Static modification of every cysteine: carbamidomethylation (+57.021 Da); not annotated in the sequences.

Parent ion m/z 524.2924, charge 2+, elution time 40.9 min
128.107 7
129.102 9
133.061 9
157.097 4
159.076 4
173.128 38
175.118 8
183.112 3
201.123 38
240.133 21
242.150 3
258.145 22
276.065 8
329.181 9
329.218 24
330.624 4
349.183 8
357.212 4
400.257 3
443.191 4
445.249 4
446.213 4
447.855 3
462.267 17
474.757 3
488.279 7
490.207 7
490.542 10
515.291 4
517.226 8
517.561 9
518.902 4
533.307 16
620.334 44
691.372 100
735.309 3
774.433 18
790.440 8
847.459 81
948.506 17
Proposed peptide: VTGVASALSSR
Certainty: 99%
Lower-ranked matches: none found
Modified residues: none
Theoretical neutral mass: 1046.5720 Da
Mass error: -1.7 ppm
Intensity explained: 80%
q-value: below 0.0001
Protein match: Hemoglobin subunit gamma-2 (HBG2, P69892)
Organism: Homo sapiens
Observed mass: 1046.570 Da
Specificity: one end was not made by the enzyme
Peak annotations:
- 175.118: y1
- 349.183: y3
- 462.267: y4
- 533.307: y5
- 620.334: y6
- 691.372: y7
- 790.440: y8
- 847.459: y9
- 948.506: y10
- 474.757: y10²⁺
- 201.123: b2
- 258.145: b3
- 357.212: b4
- 183.112: b2-H2O
- 240.133: b3-H2O
- 173.128: a2
- 329.218: a4
- 129.102: internal-GV-CO
- 157.097: internal-GV
- 159.076: internal-TG
- 329.181: internal-TGVA

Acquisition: This one is from Homo sapiens. The protease here was trypsin. The instrument was Q Exactive, and the fragmentation method was HCD.